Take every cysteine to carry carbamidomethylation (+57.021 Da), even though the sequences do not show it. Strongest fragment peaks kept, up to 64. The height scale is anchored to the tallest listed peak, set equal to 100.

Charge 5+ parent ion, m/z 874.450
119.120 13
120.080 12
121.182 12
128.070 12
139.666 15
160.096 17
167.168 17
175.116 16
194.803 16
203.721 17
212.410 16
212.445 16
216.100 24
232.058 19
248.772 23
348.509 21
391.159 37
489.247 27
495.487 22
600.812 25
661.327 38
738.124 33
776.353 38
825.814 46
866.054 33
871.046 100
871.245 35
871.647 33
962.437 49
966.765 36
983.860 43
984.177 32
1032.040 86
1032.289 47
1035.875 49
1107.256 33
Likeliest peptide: NEFNLESKSTIGVEFATRSIQVDGKTIKAQIWDTAGQER picked at isotope +1
How sure: 55%
Peak annotations: 120.08 (Imm-F) | 175.12 (y1) | 216.10 (a2) | 391.16 (b3) | 489.25 (y4) | 661.33 (y6) | 776.35 (y7) | 962.44 (y8)

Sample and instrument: This one is from Homo sapiens. Enzyme used for proteolysis: trypsin. How were the ions fragmented? By HCD.